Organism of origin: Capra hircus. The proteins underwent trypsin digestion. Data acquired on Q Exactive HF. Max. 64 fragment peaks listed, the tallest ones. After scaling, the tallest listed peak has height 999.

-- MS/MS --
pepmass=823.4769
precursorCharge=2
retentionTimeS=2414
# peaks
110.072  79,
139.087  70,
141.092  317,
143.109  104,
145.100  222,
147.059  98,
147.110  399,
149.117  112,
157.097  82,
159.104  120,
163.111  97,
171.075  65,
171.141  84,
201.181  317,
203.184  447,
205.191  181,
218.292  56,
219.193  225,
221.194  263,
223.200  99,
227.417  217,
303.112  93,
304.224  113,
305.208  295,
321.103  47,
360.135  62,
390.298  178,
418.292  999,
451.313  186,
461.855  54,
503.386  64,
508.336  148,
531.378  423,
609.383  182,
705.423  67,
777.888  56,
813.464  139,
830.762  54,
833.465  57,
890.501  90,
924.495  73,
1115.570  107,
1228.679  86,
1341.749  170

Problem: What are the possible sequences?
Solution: (+304.21)-IIC(+71.04)QGFTGK(+304.21) (90%)

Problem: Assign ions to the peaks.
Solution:
451.313: y(1) +K(+304.21)
508.336: y(2) +G
609.383: y(3) +T
813.464: y(5) +GF
1115.570: y(7) +C(+71.04)Q
1228.679: y(8) +I
418.292: b(1) +(+304.21)-I
531.378: b(2) +I
705.423: b(3) +C(+71.04)
833.465: b(4) +Q
890.501: b(5) +G
924.495: y(6)-NH3
390.298: a(1)
503.386: a(2)
305.208: cleaved tag

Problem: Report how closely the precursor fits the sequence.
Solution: theoretical_mz=823.4814; error=-5.5 ppm.

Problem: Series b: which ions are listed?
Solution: b1, b2, b3, b4 and b5.

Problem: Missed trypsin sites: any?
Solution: No.

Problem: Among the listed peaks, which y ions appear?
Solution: y1, y2, y3, y5, y7 and y8.